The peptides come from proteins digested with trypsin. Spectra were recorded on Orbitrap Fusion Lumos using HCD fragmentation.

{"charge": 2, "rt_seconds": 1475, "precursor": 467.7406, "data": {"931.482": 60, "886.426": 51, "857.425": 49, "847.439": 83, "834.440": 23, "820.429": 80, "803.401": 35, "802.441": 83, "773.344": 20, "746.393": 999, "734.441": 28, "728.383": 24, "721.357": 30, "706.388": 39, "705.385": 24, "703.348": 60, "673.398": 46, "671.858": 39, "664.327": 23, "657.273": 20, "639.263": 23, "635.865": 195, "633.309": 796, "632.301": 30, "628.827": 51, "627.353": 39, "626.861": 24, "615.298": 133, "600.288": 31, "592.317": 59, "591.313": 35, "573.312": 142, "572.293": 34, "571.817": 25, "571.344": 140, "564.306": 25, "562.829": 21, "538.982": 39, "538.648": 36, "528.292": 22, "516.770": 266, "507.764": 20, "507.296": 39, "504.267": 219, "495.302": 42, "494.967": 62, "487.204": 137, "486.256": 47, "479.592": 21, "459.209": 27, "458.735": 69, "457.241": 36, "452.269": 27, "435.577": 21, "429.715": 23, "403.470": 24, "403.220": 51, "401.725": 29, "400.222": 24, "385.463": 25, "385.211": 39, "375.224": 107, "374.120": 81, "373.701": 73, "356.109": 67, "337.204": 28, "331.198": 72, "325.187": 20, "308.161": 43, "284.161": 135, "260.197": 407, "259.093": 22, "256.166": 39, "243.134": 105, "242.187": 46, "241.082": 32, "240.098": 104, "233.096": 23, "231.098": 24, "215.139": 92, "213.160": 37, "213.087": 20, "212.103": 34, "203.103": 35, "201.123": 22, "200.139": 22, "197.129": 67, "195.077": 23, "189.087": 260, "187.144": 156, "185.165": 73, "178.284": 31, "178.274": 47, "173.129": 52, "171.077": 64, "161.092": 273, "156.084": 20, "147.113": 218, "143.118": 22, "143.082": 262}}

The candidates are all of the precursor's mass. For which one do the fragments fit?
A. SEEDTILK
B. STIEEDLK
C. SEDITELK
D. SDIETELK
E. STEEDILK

The answer is B. Matching the b and y ions to the spectrum gives 3 for A, 9 for B, 3 for C, 3 for D and 6 for E.

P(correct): 95%
Matched peaks:
- y1, 147.113
- a2, 161.092
- b2-H2O, 171.077
- int. TI-CO, 187.144
- b2, 189.087
- int. TI-H2O, 197.129
- int. TI, 215.139
- int. EE-CO, 231.098
- int. EE-H2O, 241.082
- y2-H2O, 242.187
- int. IE, 243.134
- int. EE, 259.093
- y2, 260.197
- b3-H2O, 284.161
- int. EED-H2O, 356.109
- y6^2+, 373.701
- int. EED, 374.120
- y3, 375.224
- precursor-H2O^2+, 458.735
- y4-H2O, 486.256
- int. IEED, 487.204
- y4, 504.267
- y5-H2O, 615.298
- y5, 633.309
- b6-H2O, 657.273
- y6-H2O, 728.383
- y6, 746.393
- y7, 847.439